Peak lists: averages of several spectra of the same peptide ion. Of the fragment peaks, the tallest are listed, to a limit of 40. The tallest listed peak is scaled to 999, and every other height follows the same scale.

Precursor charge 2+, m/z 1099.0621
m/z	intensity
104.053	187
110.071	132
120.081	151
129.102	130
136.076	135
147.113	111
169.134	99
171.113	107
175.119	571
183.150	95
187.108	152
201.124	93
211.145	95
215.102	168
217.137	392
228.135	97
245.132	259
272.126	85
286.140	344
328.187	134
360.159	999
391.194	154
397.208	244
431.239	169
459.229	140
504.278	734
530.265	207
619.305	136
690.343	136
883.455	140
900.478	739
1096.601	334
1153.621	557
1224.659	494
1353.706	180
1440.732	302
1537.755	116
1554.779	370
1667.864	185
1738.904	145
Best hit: MLDVALNSEAGPVPLADISER (prob. 0.99)
Mods: none
Molecular formula: C94H157N25O33S
Matched intensity: 92%
Source protein: HTH-type transcriptional regulator IscR (iscR, P0AGK8)
Position in protein: 14-34
Organism: Escherichia coli
Order not shown by the fragments: M1-L2, P12-V13, P14-L15, S19-E20
Annotated peaks: {"360.159": "b3", "900.478": "y8", "504.278": "y4", "175.119": "y1", "1153.621": "y11", "1224.659": "y12", "217.137": "a2", "1554.779": "y15", "286.140": "internal DVA", "1096.601": "y10", "1440.732": "y14", "245.132": "b2", "397.208": "internal PLAD", "530.265": "b5", "104.053": "Imm-M", "1667.864": "y16", "1353.706": "y13", "431.239": "a4", "215.102": "internal DV", "391.194": "y3", "187.108": "internal DV-CO", "1738.904": "y17", "459.229": "b4", "883.455": "y8-NH3", "619.305": "y5", "690.343": "y6", "328.187": "internal LDV", "1537.755": "y15-NH3", "171.113": "internal VA", "228.135": "internal LN", "211.145": "internal PL", "183.150": "internal PL-CO", "201.124": "internal IS"}

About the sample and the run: The origin of the sample is Escherichia coli. Tandem mass spectra were obtained by HCD.